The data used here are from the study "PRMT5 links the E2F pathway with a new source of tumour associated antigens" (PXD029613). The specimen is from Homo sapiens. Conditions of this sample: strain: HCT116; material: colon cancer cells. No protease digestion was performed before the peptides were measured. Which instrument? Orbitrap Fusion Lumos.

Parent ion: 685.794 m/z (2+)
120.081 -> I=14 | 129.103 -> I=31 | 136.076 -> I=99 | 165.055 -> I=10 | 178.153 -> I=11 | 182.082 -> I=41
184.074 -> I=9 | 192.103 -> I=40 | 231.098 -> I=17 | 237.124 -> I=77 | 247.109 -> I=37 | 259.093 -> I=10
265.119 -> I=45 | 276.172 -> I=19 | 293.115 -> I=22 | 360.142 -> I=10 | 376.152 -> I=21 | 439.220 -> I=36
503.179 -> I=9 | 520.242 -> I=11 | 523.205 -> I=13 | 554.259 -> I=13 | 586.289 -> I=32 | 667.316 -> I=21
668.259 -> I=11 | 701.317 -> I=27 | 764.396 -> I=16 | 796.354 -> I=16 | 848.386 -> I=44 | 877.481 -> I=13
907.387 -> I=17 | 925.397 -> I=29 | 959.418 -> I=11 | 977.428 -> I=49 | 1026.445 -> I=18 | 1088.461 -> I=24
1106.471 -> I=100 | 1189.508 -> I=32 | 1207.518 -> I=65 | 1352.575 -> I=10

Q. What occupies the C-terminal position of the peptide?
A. Tyrosine, Y.

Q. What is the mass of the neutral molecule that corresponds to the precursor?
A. 1369.573 Da, the result of (m/z minus 1.00728) times 2.

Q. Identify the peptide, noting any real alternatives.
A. YTEEFDFKEY (99%)

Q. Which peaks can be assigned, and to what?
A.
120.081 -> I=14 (imm F) | 129.103 -> I=31 (unknown) | 136.076 -> I=99 (imm Y) | 165.055 -> I=10 (unknown) | 178.153 -> I=11 (unknown) | 182.082 -> I=41 (y1)
184.074 -> I=9 (unknown) | 192.103 -> I=40 (unknown) | 231.098 -> I=17 (internal TE) | 237.124 -> I=77 (a2) | 247.109 -> I=37 (b2-H2O) | 259.093 -> I=10 (internal EE)
265.119 -> I=45 (b2) | 276.172 -> I=19 (internal FK) | 293.115 -> I=22 (y2-H2O) | 360.142 -> I=10 (internal TEE) | 376.152 -> I=21 (b3-H2O) | 439.220 -> I=36 (y3)
503.179 -> I=9 (unknown) | 520.242 -> I=11 (internal DFKE) | 523.205 -> I=13 (b4) | 554.259 -> I=13 (unknown) | 586.289 -> I=32 (y4) | 667.316 -> I=21 (unknown)
668.259 -> I=11 (unknown) | 701.317 -> I=27 (y5) | 764.396 -> I=16 (unknown) | 796.354 -> I=16 (unknown) | 848.386 -> I=44 (y6) | 877.481 -> I=13 (unknown)
907.387 -> I=17 (unknown) | 925.397 -> I=29 (unknown) | 959.418 -> I=11 (y7-H2O) | 977.428 -> I=49 (y7) | 1026.445 -> I=18 (unknown) | 1088.461 -> I=24 (y8-H2O)
1106.471 -> I=100 (y8) | 1189.508 -> I=32 (b9) | 1207.518 -> I=65 (y9) | 1352.575 -> I=10 (unknown)

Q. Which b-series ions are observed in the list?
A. b2, b4 and b9.

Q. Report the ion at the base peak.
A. mz=1106.471; ion=y8; description=the last 8 residues (EEFDFKEY), charge 1+